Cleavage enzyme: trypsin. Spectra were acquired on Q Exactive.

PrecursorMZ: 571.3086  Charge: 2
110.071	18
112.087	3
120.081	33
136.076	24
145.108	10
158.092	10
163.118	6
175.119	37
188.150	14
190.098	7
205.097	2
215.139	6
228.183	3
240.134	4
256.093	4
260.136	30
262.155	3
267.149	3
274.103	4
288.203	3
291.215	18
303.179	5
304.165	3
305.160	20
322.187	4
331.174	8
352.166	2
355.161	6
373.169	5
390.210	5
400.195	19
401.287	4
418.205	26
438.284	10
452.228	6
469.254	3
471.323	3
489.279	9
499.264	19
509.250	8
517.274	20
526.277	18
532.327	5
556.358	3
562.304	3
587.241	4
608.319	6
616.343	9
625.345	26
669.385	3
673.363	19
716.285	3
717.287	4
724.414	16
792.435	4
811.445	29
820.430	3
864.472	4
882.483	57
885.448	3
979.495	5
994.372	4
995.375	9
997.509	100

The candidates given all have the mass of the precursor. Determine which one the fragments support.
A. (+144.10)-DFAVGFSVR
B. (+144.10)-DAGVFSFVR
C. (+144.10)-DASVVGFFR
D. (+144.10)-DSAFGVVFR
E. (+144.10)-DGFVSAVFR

It is C, (+144.10)-DASVVGFFR.

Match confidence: high
Ions assigned: immonium R-17 = 112.087, immonium F = 120.081, cleaved tag = 145.108, y1-17 = 158.092, y1 = 175.119, int GF = 205.097, b1 = 260.136, a2 = 303.179, int VGF = 304.165, y2-17 = 305.160, y2 = 322.187, b2 = 331.174, int GFF = 352.166, a3 = 390.210, b3-18 = 400.195, b3 = 418.205, y3-17 = 452.228, y3 = 469.254, a4 = 489.279, b4-18 = 499.264, y4-17 = 509.250, b4 = 517.274, y4 = 526.277, precursor-18^2 = 562.304, y5-17 = 608.319, b5 = 616.343, y5 = 625.345, b6 = 673.363, y6 = 724.414, a7 = 792.435, y7 = 811.445, b7 = 820.430, y8-18 = 864.472, y8 = 882.483